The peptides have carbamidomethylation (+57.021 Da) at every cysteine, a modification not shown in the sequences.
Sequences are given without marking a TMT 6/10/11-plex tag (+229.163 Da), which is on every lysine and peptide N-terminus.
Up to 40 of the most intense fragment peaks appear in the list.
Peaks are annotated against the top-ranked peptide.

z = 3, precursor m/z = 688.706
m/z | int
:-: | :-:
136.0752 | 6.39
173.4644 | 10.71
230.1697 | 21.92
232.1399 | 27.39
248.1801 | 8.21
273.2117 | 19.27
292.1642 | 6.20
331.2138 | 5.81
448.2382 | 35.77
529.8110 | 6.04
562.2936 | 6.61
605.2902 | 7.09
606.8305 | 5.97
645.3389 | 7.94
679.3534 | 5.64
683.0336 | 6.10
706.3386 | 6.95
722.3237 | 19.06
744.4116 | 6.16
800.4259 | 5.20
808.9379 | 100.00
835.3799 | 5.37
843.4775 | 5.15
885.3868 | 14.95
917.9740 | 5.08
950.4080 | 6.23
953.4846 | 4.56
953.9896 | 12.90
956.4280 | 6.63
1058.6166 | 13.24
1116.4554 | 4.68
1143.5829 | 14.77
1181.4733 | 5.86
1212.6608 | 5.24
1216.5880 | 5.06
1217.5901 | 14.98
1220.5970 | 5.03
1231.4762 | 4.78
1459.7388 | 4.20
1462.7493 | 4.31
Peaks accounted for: none
Assignment: none found

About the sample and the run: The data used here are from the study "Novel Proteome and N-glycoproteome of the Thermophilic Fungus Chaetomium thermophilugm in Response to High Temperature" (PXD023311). Organism of origin: Thermochaetoides thermophila. Recorded for this sample: strain: CGMCC 3.17990; material: mycelium; medium: CCM medium; time: 3 days growth; temperature: 30, 50 and 55 °C mixed in one TMT set; fraction: 3. Cleaved with trypsin. Fragment spectra were generated by HCD and measured on Q Exactive Plus.